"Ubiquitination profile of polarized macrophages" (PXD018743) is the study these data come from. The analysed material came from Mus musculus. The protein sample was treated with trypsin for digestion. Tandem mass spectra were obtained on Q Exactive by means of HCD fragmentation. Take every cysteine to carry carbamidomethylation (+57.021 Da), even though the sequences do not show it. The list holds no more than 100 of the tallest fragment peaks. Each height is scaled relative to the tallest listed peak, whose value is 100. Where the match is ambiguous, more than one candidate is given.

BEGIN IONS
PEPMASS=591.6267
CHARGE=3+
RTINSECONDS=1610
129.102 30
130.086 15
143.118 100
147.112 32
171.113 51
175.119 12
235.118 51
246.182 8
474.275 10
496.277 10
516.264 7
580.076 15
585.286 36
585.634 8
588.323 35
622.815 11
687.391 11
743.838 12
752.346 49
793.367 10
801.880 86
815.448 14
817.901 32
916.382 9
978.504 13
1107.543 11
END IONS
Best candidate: AVVGSDHEYQVNGK(+114.04)R
Estimated confidence: 99%
Mods: a diglycine remnant of ubiquitin on K14
Monoisotopic mass: 1771.8602 Da
Backbone bonds with an ion: 10 of 14
Taxon: Mus musculus
Observed mass: 1771.858 Da
Cleavage: one end was not made by the enzyme
Residues the ladder does not order: A1-V2, G4-D6, G13-K14
Annotated peaks: 143.12: a2; 171.11: b2; 175.12: y1; 474.28: y3; 585.63: precursor-H2O+++; 588.32: y4; 622.82: y9++; 687.39: y5; 743.84: y12-NH3++; 752.35: y12++; 793.37: y13-NH3++; 801.88: y13++; 815.45: y6; 978.50: y7; 1107.54: y8